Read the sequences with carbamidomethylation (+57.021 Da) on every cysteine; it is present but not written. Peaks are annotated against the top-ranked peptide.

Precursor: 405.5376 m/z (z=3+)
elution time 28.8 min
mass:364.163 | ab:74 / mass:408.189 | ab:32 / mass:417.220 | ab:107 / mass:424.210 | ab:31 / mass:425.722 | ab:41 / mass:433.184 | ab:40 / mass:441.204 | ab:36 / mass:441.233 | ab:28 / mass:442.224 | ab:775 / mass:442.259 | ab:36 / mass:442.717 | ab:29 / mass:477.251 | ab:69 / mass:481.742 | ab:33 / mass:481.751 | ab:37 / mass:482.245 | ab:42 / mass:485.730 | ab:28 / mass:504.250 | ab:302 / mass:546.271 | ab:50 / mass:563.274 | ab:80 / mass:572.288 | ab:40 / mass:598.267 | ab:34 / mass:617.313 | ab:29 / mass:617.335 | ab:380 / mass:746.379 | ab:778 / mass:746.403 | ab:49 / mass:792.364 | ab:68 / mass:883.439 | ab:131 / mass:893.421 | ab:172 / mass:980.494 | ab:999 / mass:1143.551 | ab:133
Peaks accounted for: 364.163 [internal-PHE], 417.220 [y4], 442.224 [y8²⁺], 481.742 [y9-H2O²⁺], 504.250 [y5], 563.274 [y10-H2O²⁺], 572.288 [y10²⁺], 598.267 [b5], 617.335 [y6], 746.379 [y7], 883.439 [y8], 980.494 [y9], 1143.551 [y10]
Best match: AYPHELSGGQR (0.99)
Modifications: none | Chemical formula: C52H79N17O17 | Mass error: +5.7 ppm | Bonds covered: 7 of 10 | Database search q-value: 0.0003 | Neutral mass: 1213.591 Da | Stretches of unproven order: G8-R11

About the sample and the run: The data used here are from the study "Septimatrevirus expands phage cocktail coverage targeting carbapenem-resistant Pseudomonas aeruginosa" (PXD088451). The proteins had been digested by trypsin. Analysis was carried out on timsTOF HT.